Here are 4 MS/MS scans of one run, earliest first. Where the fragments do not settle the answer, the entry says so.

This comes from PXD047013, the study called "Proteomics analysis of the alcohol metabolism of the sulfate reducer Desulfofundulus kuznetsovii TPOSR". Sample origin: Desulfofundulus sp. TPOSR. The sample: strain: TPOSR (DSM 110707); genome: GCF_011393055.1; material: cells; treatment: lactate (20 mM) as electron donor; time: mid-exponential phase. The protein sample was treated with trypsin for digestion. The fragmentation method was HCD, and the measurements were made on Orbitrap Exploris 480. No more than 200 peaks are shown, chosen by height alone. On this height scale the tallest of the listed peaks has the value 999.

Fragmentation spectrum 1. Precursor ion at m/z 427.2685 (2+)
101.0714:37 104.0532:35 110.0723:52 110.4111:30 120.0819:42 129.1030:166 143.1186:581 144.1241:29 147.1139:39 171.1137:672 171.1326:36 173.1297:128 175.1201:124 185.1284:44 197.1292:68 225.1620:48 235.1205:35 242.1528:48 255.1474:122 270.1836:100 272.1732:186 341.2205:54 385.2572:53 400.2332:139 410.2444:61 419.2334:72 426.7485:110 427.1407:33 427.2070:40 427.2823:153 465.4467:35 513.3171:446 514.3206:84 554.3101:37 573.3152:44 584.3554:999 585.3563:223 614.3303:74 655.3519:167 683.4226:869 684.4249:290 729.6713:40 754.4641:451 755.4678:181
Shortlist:
- VAVALQPR | 99%
Precursor mass error: +5.0 ppm; Explained intensity: 79%; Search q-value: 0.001; Peptide ends: one end was not made by the enzyme; Order not fixed by the main ion series: none
Peak identities:
* 101.0714 = immonium Q
* 143.1186 = a2
* 144.1241 = a2 isotope
* 171.1137 = b2
* 175.1201 = y1
* 185.1284 = int. AL
* 242.1528 = int. LQ
* 255.1474 = y2-NH3
* 270.1836 = b3
* 272.1732 = y2
* 341.2205 = b4
* 400.2332 = y3
* 410.2444 = int. ALQP
* 513.3171 = y4
* 514.3206 = y4 isotope
* 584.3554 = y5
* 585.3563 = y5 isotope
* 683.4226 = y6
* 684.4249 = y6 isotope
* 754.4641 = y7
* 755.4678 = y7 isotope

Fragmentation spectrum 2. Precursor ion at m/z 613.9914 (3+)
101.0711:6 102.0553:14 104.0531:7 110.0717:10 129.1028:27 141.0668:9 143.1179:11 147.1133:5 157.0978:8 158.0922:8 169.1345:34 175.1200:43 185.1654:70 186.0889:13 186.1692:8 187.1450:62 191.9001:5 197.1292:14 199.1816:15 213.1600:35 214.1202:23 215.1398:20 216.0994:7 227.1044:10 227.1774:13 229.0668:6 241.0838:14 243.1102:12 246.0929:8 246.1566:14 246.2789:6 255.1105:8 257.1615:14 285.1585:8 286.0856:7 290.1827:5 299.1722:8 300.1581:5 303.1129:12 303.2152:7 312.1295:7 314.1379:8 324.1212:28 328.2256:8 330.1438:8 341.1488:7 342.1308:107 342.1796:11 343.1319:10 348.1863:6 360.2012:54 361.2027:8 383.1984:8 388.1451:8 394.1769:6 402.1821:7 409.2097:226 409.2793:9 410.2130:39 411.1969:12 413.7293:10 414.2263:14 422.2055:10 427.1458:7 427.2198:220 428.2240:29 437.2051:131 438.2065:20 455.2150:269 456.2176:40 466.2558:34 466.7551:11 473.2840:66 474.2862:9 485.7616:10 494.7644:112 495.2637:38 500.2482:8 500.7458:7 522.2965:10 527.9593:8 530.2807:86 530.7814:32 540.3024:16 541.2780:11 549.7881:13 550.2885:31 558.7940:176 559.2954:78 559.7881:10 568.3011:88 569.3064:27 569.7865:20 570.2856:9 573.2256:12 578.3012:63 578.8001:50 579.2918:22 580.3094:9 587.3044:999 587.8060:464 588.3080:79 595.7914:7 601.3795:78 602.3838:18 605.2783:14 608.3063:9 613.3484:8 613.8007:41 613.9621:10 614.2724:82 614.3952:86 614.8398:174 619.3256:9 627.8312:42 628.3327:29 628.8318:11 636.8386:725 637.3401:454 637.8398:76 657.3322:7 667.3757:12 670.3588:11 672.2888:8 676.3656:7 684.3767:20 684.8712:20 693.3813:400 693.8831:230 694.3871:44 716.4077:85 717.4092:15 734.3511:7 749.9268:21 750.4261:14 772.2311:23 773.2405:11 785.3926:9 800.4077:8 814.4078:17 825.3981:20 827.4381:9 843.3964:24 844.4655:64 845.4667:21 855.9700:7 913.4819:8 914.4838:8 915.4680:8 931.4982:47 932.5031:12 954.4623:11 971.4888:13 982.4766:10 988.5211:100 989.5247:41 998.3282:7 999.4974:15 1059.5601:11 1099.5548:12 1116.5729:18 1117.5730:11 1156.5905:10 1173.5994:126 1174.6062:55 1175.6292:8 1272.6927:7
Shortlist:
- EET[Dehydrated]IIVGGAGSQDKINAR | 40%
- EE[Dehydrated]TIIVGGAGSQDKINAR | 25%
- E[Dehydrated]ETIIVGGAGSQDKINAR | 25%
Localization is not certain.
Peak identities (best match):
* 101.0711 = immonium Q
* 102.0553 = a1
* 129.1028 = int. VG-CO
* 157.0978 = int. VG
* 158.0922 = y1-NH3
* 169.1345 = int. T[Dehydrated]I-CO
* 175.1200 = y1
* 185.1654 = int. IV-CO
* 186.0889 = int. NA
* 186.1692 = int. IV-CO isotope
* 197.1292 = int. T[Dehydrated]I
* 199.1816 = int. II-CO
* 213.1600 = int. IV
* 214.1202 = int. VGG
* 216.0994 = int. SQ
* 227.1774 = int. II
* 241.0838 = b2-H2O
* 243.1102 = int. GGAG
* 246.1566 = y2
* 285.1585 = int. VGGA
* 299.1722 = int. INA
* 314.1379 = a3
* 324.1212 = b3-H2O
* 342.1308 = b3
* 343.1319 = b3 isotope
* 360.2012 = y3
* 361.2027 = y3 isotope
* 388.1451 = int. GSQD
* 409.2793 = int. T[Dehydrated]IIV
* 413.7293 = y7-H2O++
* 414.2263 = y7-NH3++
* 427.2198 = a4
* 428.2240 = a4 isotope
* 437.2051 = b4-H2O
* 438.2065 = b4-H2O isotope
* 455.2150 = b4
* 456.2176 = b4 isotope
* 466.2558 = y8++
* 466.7551 = y8++ isotope
* 473.2840 = y4
* 474.2862 = y4 isotope
* 485.7616 = y9-H2O++
* 494.7644 = y9++
* 495.2637 = y9++ isotope
* 530.2807 = y10++
* 530.7814 = y10++ isotope
* 540.3024 = a5
* 549.7881 = y11-H2O++
* 550.2885 = b5-H2O
* 558.7940 = y11++
* 559.2954 = y11++ isotope
* 568.3011 = b5
* 569.3064 = b5 isotope
* 578.3012 = y12-H2O++
* 578.8001 = y12-H2O++ isotope
* 587.3044 = y12++
* 587.8060 = y12++ isotope
* 588.3080 = y12++ 2nd isotope
* 601.3795 = y5
* 602.3838 = y5 isotope
* 627.8312 = y13-H2O++
* 628.3327 = y13-H2O++ isotope
* 628.8318 = y13-H2O++ 2nd isotope
* 636.8386 = y13++
* 637.3401 = y13++ isotope
* 637.8398 = y13++ 2nd isotope
* 667.3757 = b6
* 684.3767 = y14-H2O++
* 693.3813 = y14++
* 693.8831 = y14++ isotope
* 694.3871 = y14++ 2nd isotope
* 716.4077 = y6
* 717.4092 = y6 isotope
* 749.9268 = y15++
* 750.4261 = y15++ isotope
* 827.4381 = y7-NH3
* 844.4655 = y7
* 845.4667 = y7 isotope
* 855.9700 = y17++
* 913.4819 = y8-H2O
* 914.4838 = y8-H2O isotope
* 931.4982 = y8
* 932.5031 = y8 isotope
* 971.4888 = y9-NH3
* 988.5211 = y9
* 989.5247 = y9 isotope
* 1059.5601 = y10
* 1099.5548 = y11-NH3
* 1116.5729 = y11
* 1117.5730 = y11 isotope
* 1173.5994 = y12
* 1174.6062 = y12 isotope

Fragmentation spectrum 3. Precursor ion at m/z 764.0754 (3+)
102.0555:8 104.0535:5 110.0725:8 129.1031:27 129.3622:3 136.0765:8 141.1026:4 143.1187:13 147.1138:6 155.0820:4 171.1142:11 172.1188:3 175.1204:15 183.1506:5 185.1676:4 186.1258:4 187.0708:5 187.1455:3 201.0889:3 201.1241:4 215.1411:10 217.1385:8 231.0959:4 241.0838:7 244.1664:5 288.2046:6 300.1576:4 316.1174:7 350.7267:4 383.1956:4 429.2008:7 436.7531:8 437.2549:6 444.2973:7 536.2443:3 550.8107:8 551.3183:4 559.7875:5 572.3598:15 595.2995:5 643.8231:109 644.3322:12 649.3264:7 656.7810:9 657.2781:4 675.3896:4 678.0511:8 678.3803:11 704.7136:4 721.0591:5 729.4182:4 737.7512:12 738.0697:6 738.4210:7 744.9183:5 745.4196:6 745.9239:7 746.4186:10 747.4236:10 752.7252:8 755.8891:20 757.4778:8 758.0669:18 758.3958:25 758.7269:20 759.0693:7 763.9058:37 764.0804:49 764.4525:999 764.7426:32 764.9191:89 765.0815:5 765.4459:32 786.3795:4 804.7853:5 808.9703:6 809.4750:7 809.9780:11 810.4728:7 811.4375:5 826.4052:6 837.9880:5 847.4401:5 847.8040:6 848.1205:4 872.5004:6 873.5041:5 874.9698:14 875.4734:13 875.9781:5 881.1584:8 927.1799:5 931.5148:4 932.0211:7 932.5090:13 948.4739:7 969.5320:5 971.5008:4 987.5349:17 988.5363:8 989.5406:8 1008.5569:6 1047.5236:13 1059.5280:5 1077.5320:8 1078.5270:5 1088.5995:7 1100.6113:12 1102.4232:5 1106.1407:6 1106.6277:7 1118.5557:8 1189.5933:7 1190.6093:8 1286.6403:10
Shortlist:
- EEGLIKDYE[Methyl]VVEDGKQGVIR | 65%
- EEGLIKD[Methyl]YEVVEDGKQGVIR | 15%
Localization is not certain.
Peak identities (best match):
* 102.0555 = a1
* 136.0765 = immonium Y
* 175.1204 = y1
* 231.0959 = a2
* 241.0838 = b2-H2O
* 288.2046 = y2
* 300.1576 = int. EGL
* 316.1174 = b3
* 350.7267 = y6++
* 429.2008 = b4
* 436.7531 = y8++
* 437.2549 = y8++ isotope
* 444.2973 = y4
* 550.8107 = y10++
* 572.3598 = y5
* 721.0591 = y19+++
* 757.4778 = y7
* 758.0669 = parent-H2O+++
* 758.3958 = parent-H2O+++ isotope
* 758.7269 = parent-H2O+++ 2nd isotope
* 764.0804 = parent+++
* 872.5004 = y8
* 873.5041 = y8 isotope
* 874.9698 = y15++
* 875.4734 = y15++ isotope
* 875.9781 = y15++ 2nd isotope
* 931.5148 = y16++
* 932.0211 = y16++ isotope
* 948.4739 = b8
* 1100.6113 = y10
* 1190.6093 = b10

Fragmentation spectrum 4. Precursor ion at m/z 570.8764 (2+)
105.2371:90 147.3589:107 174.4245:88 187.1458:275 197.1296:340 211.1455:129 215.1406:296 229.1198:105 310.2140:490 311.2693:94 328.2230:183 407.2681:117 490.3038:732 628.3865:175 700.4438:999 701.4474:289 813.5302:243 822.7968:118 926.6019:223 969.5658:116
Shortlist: no peptide assigned